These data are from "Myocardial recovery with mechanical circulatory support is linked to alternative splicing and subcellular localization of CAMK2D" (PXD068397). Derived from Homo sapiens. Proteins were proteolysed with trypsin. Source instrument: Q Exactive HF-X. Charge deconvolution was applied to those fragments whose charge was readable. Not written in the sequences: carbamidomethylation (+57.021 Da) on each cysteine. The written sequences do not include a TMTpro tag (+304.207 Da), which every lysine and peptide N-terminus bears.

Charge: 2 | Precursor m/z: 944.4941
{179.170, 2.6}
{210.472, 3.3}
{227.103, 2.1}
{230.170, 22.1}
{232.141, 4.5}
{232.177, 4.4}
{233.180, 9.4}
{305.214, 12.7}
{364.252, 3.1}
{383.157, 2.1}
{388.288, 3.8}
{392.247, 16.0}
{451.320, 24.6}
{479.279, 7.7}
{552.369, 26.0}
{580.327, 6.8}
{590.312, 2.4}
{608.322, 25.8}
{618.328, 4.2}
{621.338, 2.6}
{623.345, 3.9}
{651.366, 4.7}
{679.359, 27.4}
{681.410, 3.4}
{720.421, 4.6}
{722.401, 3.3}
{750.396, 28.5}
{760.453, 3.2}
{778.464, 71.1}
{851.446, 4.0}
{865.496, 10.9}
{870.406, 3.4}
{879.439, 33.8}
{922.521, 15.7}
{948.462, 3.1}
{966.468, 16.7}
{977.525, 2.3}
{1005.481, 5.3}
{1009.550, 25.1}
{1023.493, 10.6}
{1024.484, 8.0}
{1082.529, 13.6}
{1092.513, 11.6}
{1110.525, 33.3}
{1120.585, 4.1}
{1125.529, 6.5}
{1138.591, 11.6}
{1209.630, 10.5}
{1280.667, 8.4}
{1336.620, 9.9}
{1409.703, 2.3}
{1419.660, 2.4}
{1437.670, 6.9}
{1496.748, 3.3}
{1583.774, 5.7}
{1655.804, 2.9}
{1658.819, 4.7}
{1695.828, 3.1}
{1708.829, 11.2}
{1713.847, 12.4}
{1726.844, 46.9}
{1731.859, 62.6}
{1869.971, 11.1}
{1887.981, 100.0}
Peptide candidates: {"SSEAAESGSPETK": 0.99}
Chemical formula: C66[13C]14H132N16[15N]4O31 | Monoisotopic mass: 1886.9718 Da | Share of listed intensity explained: 71% | Bond coverage: 12 of 12 | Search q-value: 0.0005 | Protein: Small ribosomal subunit protein mS22 (MRPS22, P82650) | Species: Homo sapiens | Observed mass: 1886.974 Da | Termini: one end was not made by the enzyme
Ion assignments:
227.103 → internal PE
305.214 → intact tag
364.252 → a1
392.247 → b1
451.320 → y1
479.279 → b2
552.369 → y2
580.327 → a3
590.312 → b3-H2O
608.322 → b3
651.366 → a4
679.359 → b4
681.410 → y3
722.401 → a5
750.396 → b5
760.453 → y4-H2O
778.464 → y4
851.446 → a6
865.496 → y5
879.439 → b6
922.521 → y6
948.462 → b7-H2O
966.468 → b7
1005.481 → b8-H2O
1009.550 → y7
1023.493 → b8
1082.529 → a9
1092.513 → b9-H2O
1110.525 → b9
1120.585 → y8-H2O
1138.591 → y8
1209.630 → y9
1280.667 → y10
1336.620 → b11
1409.703 → y11
1419.660 → b12-H2O
1437.670 → b12
1496.748 → y12
1887.981 → precursor